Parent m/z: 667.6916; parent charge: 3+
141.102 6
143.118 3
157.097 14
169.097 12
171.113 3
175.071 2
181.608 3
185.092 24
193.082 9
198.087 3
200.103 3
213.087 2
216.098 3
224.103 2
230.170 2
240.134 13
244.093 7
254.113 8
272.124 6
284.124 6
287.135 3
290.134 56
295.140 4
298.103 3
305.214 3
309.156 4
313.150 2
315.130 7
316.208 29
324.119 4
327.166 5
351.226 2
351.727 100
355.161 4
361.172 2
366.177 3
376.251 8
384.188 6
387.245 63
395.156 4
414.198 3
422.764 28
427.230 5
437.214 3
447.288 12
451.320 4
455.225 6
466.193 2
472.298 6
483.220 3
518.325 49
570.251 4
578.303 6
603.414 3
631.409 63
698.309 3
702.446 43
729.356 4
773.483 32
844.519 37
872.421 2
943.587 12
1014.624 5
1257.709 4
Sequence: (tmtpro)-AAALAAAVAQDPAASGAPSS
Confidence in the match: 99%
Not ruled out: none
Elemental formula: C79[13C]7H142N22[15N]2O30 | Mass error: +1.5 ppm | Share of listed intensity explained: 61% | Taxon: Homo sapiens | Measured neutral mass: 2000.053 Da
Labelled peaks:
141.102 6 int. PA-CO
143.118 3 int. AV-CO
157.097 14 int. PS-CO
169.097 12 int. PA
171.113 3 int. AV
175.071 2 y2-H2O
181.608 3 ?
185.092 24 int. PS
193.082 9 y2
198.087 3 int. ASG-H2O
200.103 3 int. AQ
213.087 2 int. DP
216.098 3 int. ASG
224.103 2 ?
230.170 2 ?
240.134 13 int. PAA
244.093 7 int. QD
254.113 8 ?
272.124 6 y3-H2O
284.124 6 int. DPA
287.135 3 int. AASG
290.134 56 y3
295.140 4 ?
298.103 3 ?
305.214 3 cleaved tag
309.156 4 ?
313.150 2 int. SGAP
315.130 7 int. AQD
316.208 29 ?
324.119 4 ?
327.166 5 int. PAAS
351.226 2 ?
351.727 100 ?
355.161 4 int. DPAA
361.172 2 y4
366.177 3 ?
376.251 8 b1
384.188 6 int. PAASG
387.245 63 ?
395.156 4 ?
414.198 3 int. VAQD
422.764 28 ?
427.230 5 ?
437.214 3 ?
447.288 12 b2
451.320 4 ?
455.225 6 int. PAASGA
466.193 2 ?
472.298 6 ?
483.220 3 ?
518.325 49 b3
570.251 4 ?
578.303 6 ?
603.414 3 a4
631.409 63 b4
698.309 3 ?
702.446 43 b5
729.356 4 ?
773.483 32 b6
844.519 37 b7
872.421 2 ?
943.587 12 b8
1014.624 5 b9
1257.709 4 b11

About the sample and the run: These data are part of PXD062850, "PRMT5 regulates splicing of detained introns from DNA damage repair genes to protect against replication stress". The biological material was derived from Homo sapiens. Recorded for this sample: material: Merkel cell carcinoma cells. Enzyme used for proteolysis: trypsin. Precursors were fragmented using HCD; instrument: Orbitrap Eclipse.